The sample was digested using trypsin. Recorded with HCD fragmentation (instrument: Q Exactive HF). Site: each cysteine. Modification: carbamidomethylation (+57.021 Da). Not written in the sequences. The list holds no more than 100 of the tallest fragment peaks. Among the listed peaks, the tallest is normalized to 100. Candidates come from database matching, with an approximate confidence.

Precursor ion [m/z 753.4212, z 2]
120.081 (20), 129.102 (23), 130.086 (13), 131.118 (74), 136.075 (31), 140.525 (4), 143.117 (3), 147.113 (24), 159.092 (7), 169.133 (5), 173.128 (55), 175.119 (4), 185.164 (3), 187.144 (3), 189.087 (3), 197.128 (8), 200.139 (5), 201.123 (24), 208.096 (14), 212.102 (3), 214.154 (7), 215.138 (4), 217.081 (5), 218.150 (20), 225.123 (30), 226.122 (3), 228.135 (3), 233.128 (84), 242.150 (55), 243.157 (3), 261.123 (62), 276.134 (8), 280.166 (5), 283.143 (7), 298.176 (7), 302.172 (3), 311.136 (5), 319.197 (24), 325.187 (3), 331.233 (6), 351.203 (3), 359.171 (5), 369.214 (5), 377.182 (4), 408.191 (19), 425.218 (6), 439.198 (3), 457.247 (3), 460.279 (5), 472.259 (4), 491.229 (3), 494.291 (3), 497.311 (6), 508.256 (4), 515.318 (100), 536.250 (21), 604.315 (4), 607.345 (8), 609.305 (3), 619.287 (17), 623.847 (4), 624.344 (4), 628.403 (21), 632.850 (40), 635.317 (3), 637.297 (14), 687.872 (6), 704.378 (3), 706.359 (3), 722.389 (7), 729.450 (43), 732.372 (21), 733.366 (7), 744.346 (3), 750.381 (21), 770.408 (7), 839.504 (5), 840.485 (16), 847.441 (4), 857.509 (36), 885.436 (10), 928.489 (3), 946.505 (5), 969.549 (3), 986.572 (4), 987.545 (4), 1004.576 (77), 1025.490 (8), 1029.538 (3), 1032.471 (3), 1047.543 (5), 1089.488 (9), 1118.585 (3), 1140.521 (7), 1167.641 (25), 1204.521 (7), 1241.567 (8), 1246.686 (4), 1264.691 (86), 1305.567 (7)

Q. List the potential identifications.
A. LQPYFQTLPVTAK (confident, 99%)

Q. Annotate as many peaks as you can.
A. 120.081 is Imm-F, 129.102 is y1-H2O, 130.086 is y1-NH3, 136.075 is Imm-Y, 147.113 is y1, 169.133 is PV-CO internal, 187.144 is TL-CO internal, 197.128 is PV internal, 200.139 is y2-H2O, 201.123 is y2-NH3, 214.154 is a2, 215.138 is TL internal, 218.150 is y2, 225.123 is b2-NH3, 233.128 is PY-CO internal, 242.150 is b2, 261.123 is PY internal, 276.134 is FQ internal, 280.166 is PVT-H2O internal, 283.143 is YF-CO internal, 298.176 is PVT internal, 302.172 is y3-NH3, 311.136 is YF internal, 319.197 is y3, 359.171 is FQT-H2O internal, 369.214 is PVTA internal, 377.182 is FQT internal, 408.191 is PYF internal, 439.198 is YFQ internal, 497.311 is y5-H2O, 515.318 is y5, 536.250 is QPYF internal, 623.847 is y11-H2O^2, 624.344 is y11-H2O^2+i, 628.403 is y6, 632.850 is y11^2, 637.297 is PYFQT internal, 687.872 is y12-H2O^2, 729.450 is y7, 750.381 is PYFQTL internal, 839.504 is y8-H2O, 840.485 is y8-NH3, 857.509 is y8, 986.572 is y9-H2O, 987.545 is y9-NH3, 1004.576 is y9, 1167.641 is y10, 1246.686 is y11-H2O, 1264.691 is y11

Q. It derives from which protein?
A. Bactericidal permeability-increasing protein (BPI, A0A4X1TNT9), residues 170 to 182; number of other genes with the same peptide: 16.

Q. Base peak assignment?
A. The ion y5 gives the peak at m/z 515.318; it corresponds to the last 5 residues (PVTAK), charge 1+.

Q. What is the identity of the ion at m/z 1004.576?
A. The peak at m/z 1004.576 comes from y9, that is, the last 9 residues (FQTLPVTAK), charge 1+.

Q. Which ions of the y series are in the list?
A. y1, y2, y3, y5, y6, y7, y8, y9, y10 and y11.